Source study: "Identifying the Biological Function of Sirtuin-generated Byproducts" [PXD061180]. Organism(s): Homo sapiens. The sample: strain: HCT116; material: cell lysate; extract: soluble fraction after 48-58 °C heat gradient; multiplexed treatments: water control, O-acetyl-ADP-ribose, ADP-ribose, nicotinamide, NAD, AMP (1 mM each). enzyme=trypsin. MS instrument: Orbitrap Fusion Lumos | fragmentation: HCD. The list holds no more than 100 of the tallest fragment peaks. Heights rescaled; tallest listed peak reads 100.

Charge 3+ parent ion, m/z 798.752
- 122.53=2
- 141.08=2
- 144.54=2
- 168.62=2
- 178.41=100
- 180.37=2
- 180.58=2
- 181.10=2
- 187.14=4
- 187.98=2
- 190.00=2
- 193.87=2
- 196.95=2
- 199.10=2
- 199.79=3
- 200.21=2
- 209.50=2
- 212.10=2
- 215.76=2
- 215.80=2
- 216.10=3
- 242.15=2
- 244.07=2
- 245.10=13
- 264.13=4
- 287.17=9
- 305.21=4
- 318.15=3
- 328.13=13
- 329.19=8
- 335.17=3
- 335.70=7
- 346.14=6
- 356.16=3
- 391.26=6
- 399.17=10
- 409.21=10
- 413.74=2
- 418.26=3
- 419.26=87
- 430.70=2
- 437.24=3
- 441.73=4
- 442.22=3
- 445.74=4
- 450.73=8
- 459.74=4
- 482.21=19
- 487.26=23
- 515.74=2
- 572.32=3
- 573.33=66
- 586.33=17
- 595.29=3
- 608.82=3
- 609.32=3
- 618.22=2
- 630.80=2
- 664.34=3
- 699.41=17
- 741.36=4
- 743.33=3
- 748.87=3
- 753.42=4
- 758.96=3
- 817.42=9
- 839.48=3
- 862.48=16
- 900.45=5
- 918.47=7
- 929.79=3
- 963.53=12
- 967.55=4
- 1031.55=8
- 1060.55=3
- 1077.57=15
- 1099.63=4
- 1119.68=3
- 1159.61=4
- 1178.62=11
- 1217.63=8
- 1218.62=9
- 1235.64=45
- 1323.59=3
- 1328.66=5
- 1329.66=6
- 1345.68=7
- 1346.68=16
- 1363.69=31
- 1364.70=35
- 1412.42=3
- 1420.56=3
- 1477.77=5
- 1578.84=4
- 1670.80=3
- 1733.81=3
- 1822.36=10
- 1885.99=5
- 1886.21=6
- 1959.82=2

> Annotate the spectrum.
216.10: internal TN | 242.15: internal LQ | 245.10: internal PM[+15.9949] | 305.21: cleaved tag | 328.13: internal PM[+15.9949]T-H2O | 329.19: y3 | 346.14: internal PM[+15.9949]T | 391.26: a1 | 399.17: internal PGPM[+15.9949] | 419.26: b1 | 487.26: y5 | 573.33: b3 | 586.33: y6 | 609.32: y12-H2O^2 | 699.41: y7 | 753.42: b5-CH4SO | 817.42: b5 | 862.48: y8 | 900.45: b6-H2O | 918.47: b6 | 963.53: y9 | 967.55: b7-CH4SO | 1031.55: b7 | 1077.57: y10 | 1159.61: b8 | 1178.62: y11 | 1217.63: y12-H2O | 1218.62: y12-NH3 | 1235.64: y12 | 1345.68: y13-H2O | 1346.68: y13-NH3 | 1363.69: y13 | 1364.70: y13 isotope

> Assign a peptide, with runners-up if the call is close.
[+304.2071]-NPGPM[+15.9949]TLQGTNTYLVGTGPR - 0.99

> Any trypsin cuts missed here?
No.

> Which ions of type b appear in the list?
b1, b3, b5, b6, b7 and b8.

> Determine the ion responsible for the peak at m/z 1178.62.
The m/z 1178.62 peak is y11, meaning the last 11 residues (TNTYLVGTGPR), charge 1+.

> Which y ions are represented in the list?
y3, y5, y6, y7, y8, y9, y10, y11, y12 and y13.